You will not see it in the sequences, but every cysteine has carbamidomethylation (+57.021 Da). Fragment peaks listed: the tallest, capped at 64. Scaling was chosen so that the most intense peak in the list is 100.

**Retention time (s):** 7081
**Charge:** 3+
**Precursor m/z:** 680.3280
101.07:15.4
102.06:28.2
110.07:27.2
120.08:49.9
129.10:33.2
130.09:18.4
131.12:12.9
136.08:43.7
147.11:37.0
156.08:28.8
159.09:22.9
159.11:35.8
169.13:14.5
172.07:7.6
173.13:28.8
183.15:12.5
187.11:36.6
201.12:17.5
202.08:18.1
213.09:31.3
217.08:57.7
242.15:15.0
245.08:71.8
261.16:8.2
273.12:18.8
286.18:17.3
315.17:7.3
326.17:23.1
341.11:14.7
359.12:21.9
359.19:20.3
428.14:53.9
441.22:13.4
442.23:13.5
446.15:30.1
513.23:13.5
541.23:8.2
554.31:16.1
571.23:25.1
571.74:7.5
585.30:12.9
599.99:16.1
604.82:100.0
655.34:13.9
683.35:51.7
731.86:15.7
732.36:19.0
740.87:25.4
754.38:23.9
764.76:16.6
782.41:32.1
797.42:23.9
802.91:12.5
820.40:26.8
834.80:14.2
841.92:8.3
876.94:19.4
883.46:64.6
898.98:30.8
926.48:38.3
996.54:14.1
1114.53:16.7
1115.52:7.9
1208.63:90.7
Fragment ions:
156.08 y1
441.22 y3
554.31 y4
683.35 y5
782.41 y6
883.46 y7
442.23 y7 2+
996.54 y8
1208.63 y10
604.82 y10 2+
655.34 y11 2+
740.87 y13 2+
797.42 y14 2+
245.08 b2
359.12 b3
446.15 b4
731.86 y13-H2O 2+
732.36 y13-NH3 2+
341.11 b3-H2O
428.14 b4-H2O
541.23 b5-H2O
217.08 a2
172.07 int NG
173.13 int SI-CO
201.12 int SI
202.08 int NS
213.09 int PD
273.12 int NGT
315.17 int NSI
326.17 int PDI
102.06 imm(E)
110.07 imm(H)
Suggested sequence: DENSINGTPDITVEIREH, confident, 99%
PTMs: none; Calculated monoisotopic mass: 2037.9603 Da; Mass error: +0.9 ppm; Explained intensity: 59%; Cleavages seen: 13 of 17; Protein: Glycogen debranching enzyme (AGL, P35573); Position in protein: 792-809; Organism: Homo sapiens; Measured neutral mass: 2037.962 Da

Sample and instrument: Material from Homo sapiens was analysed. Sample details: method: Q Exactive, LC-MS/MS. Fragmented using HCD.